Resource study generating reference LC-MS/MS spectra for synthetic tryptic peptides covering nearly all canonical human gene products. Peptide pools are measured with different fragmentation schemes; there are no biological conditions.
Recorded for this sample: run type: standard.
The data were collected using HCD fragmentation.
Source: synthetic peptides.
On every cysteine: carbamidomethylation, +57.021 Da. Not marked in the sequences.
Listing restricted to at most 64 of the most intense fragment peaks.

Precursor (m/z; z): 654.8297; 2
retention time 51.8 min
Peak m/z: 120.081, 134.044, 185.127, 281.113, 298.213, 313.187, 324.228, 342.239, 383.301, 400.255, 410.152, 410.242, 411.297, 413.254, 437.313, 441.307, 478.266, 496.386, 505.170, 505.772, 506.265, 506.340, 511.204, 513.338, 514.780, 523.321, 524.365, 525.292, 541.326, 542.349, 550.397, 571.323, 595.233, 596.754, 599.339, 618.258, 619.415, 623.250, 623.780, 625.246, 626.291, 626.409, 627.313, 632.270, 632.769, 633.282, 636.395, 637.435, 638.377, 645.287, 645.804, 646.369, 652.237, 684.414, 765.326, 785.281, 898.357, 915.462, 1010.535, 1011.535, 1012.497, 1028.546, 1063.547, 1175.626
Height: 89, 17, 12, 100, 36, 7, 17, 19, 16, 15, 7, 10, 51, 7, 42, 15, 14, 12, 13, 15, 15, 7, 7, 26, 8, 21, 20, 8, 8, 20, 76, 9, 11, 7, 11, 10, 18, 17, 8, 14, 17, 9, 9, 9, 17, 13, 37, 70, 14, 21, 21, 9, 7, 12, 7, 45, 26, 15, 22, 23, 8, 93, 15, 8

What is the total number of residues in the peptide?
It has 11 residues.

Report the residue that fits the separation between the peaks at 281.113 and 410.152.
The spacing of 129.039 matches glutamate (E), whose residue mass is 129.043.

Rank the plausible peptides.
1. LALIICNTEFD [99%]

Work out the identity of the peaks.
y2	281.113
b9	1028.546
immonium F	120.081
b4	411.297
y6	785.281
b3	298.213
y7	898.357
b9-NH3	1011.535
b9-H2O	1010.535
y1	134.044
a4	383.301
y5	625.246
internal CNTE	505.170
b6	684.414
b2	185.127
b10	1175.626
y4	511.204
y3	410.152

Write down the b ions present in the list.
b2, b3, b4, b6, b9 and b10.